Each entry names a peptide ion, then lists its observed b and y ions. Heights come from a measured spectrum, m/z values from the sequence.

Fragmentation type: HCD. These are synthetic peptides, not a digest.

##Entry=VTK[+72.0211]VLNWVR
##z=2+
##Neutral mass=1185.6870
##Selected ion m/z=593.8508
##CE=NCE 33
#ProductMz	relative abundance	Ion
175.119	19	y1
201.123	10	b2
274.187	9	y2
401.239	19	b3
460.267	10	y3
493.793	7	y7++
500.308	3	b4
544.317	7	y8++
574.310	28	y4
687.394	83	y5
786.462	100	y6
986.578	57	y7
1087.626	17	y8

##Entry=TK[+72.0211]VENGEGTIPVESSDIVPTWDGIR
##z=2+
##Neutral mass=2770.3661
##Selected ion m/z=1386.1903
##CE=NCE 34
#ProductMz	relative abundance	Ion
175.119	12	y1
288.203	3	y2
302.171	37	b2
345.224	61	y3
401.239	22	b3
460.251	4	y4
530.282	7	b4
644.325	3	b5
646.331	6	y5
701.346	4	b6
747.378	2	y6
830.389	4	b7
844.431	100	y7
943.500	17	y8
1056.584	14	y9
1171.611	3	y10
1258.643	4	y11
1345.675	10	y12
1474.717	5	y13
1573.786	3	y14
1670.838	46	y15
1783.922	3	y16

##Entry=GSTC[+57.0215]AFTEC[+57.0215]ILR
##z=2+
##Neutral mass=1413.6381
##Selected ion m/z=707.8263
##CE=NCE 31
#ProductMz	relative abundance	Ion
145.061	9	b2
175.119	52	y1
246.108	2	b3
288.203	12	y2
396.208	4	y6++
401.287	4	y3
406.139	8	b4
469.742	2	y7++
477.176	4	b5
505.260	4	y8++
561.318	35	y4
585.276	2	y9++
624.245	2	b6
690.360	50	y5
791.408	71	y6
938.476	100	y7
1009.514	86	y8
1169.544	24	y9
1270.592	1	y10
1357.624	1	y11

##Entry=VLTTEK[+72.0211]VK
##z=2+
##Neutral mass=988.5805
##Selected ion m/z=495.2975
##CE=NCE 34
#ProductMz	relative abundance	Ion
147.113	40	y1
213.160	29	b2
246.181	11	y2
314.207	9	b3
446.297	16	y3
575.340	21	y4
676.388	27	y5
777.435	100	y6
890.519	16	y7